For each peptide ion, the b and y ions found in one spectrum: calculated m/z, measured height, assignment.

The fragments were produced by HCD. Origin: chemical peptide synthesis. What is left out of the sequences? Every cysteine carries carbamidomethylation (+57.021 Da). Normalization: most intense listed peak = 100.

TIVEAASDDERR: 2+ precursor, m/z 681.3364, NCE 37
175.119 50 y(1)
215.139 100 b(2)
314.207 20 b(3)
331.220 21 y(2)
389.178 3 y(6)++
424.696 6 y(7)++
443.250 18 b(4)
460.215 23 y(8)++
460.263 14 y(3)
514.287 4 b(5)
524.736 12 y(9)++
574.271 39 y(10)++
575.290 15 y(4)
585.324 1 b(6)
630.813 8 y(11)++
690.317 2 y(5)
777.349 5 y(6)
848.386 5 y(7)
902.410 17 b(9)
919.423 6 y(8)
1031.453 15 b(10)
1048.465 6 y(9)
1147.534 5 y(10)
1187.554 3 b(11)

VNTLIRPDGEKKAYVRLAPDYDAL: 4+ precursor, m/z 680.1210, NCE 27
132.102 38 y(1)
203.139 15 y(2)
214.119 8 b(2)
315.166 3 b(3)
675.725 8 b(18)+++
676.388 11 b(12)++
711.907 5 b(13)++
746.418 23 b(20)+++
793.438 9 b(14)++
800.773 12 b(21)+++
801.773 2 y(21)+++
835.455 2 y(22)+++
839.115 100 b(22)+++
862.794 47 b(23)+++
909.515 5 b(8)
1013.084 8 b(18)++
1095.579 5 b(10)
1119.124 2 b(20)++
1223.674 3 b(11)
1258.169 5 b(22)++

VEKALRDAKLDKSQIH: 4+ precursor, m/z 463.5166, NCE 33
156.077 100 y(1)
229.118 14 b(2)
269.161 12 y(2)
306.677 7 y(5)++
347.201 2 y(9)+++
357.213 2 b(3)
364.190 7 y(6)++
397.219 2 y(3)
413.907 1 b(11)+++
420.732 10 y(7)++
428.250 3 b(4)
456.605 2 b(12)+++
475.272 3 y(12)+++
484.251 22 y(4)
484.780 2 y(8)++
498.951 12 y(13)+++
506.301 12 b(9)++
520.298 12 y(9)++
541.649 54 y(14)+++
562.843 3 b(10)++
577.812 2 y(10)++
584.664 47 y(15)+++
612.346 13 y(5)
620.356 2 b(11)++
684.404 1 b(12)++
712.404 4 y(12)++
727.373 16 y(6)
747.923 16 y(13)++
812.462 3 b(7)
840.457 8 y(7)
883.500 4 b(8)
1011.595 3 b(9)

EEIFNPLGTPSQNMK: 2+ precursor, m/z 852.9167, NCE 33
147.113 11 y(1)
259.092 70 b(2)
372.177 23 b(3)
392.196 12 y(3)
536.776 14 y(10)++
607.287 4 y(5)
704.340 84 y(6)
805.387 18 y(7)
862.409 57 y(8)
975.493 14 y(9)
1072.546 100 y(10)
1186.589 15 y(11)
1333.657 9 y(12)

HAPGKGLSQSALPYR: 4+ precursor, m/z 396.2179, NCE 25
175.119 8 y(1)
209.103 18 b(2)
218.121 24 y(3)++
274.663 3 y(4)++
321.838 3 b(10)+++
331.193 2 b(7)++
338.182 7 y(2)
374.709 2 b(8)++
435.235 100 y(3)
438.738 7 b(9)++
482.254 15 b(10)++
517.773 25 b(11)++
548.319 12 y(4)
574.315 1 b(12)++
619.356 2 y(5)